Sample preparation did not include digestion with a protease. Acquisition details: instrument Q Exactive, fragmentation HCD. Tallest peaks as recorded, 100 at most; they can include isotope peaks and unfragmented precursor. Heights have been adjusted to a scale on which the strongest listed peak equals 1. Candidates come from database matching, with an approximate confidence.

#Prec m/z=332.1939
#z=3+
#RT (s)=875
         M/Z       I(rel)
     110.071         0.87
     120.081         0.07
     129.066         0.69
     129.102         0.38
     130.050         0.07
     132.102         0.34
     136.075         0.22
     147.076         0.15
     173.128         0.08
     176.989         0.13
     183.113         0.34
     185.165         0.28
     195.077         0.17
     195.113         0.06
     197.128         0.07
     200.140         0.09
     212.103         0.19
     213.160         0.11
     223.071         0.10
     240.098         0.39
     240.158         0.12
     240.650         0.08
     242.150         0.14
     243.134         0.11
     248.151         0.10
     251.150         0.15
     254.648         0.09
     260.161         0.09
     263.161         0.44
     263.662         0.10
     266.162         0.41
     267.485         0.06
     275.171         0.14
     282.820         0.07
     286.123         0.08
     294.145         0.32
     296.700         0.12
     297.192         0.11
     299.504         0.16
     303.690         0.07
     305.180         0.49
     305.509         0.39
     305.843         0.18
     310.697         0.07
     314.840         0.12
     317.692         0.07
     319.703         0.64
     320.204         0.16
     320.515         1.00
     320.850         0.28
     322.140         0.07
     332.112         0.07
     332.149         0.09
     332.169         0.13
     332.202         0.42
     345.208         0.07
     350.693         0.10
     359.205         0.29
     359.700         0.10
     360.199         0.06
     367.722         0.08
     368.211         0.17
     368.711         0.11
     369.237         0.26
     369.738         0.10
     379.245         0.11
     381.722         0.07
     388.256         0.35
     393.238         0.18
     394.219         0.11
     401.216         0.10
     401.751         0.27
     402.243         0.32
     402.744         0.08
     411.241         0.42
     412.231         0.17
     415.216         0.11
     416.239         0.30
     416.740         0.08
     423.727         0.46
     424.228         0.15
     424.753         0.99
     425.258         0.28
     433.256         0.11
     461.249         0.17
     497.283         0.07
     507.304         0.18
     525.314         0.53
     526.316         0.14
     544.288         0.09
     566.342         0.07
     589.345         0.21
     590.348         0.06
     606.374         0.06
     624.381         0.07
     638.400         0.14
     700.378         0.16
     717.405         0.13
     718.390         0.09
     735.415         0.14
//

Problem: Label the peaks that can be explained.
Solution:
y1 +L	132.102
y2 +Q	260.161
y3 +K	388.256
y4 +H	525.314
y4²⁺	263.161
y5 +L	638.400
y5²⁺	319.703
y6²⁺ +V	369.237
b6	735.415
b6²⁺	368.211
y2-H2O	242.150
y2-NH3	243.134
y4-H2O	507.304
y4-NH3²⁺	254.648
y7-NH3²⁺	424.753
b2-H2O	240.098
b6-H2O	717.405
b6-NH3	718.390
b6-H2O²⁺	359.205
b6-NH3²⁺	359.700
b7-NH3²⁺	423.727
internal LHK	379.245
internal HKQ	394.219
imm(H)	110.071
y4²⁺ 13C	263.662
y5²⁺ 13C	320.204
b6-NH3²⁺ 13C	360.199
b6²⁺ 13C	368.711
y6²⁺ 13C	369.738
b7-NH3²⁺ 13C	424.228
y7-NH3²⁺ 13C	425.258
y4 13C	526.316

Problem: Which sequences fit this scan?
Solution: {"EQVLHKQL": "99%"}

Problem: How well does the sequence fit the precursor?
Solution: Compared with the calculated m/z (332.1942), the error amounts to -0.9 ppm.

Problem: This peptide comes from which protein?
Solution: BRISC complex subunit Abraxas 2 (ABRAXAS2, Q15018), residues 109 to 116.

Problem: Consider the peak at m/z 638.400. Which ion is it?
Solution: The peak at m/z 638.400 belongs to y5, i.e. the last 5 residues (LHKQL), charge 1+.

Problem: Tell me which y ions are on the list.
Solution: y1, y2, y3, y4, y5 and y6.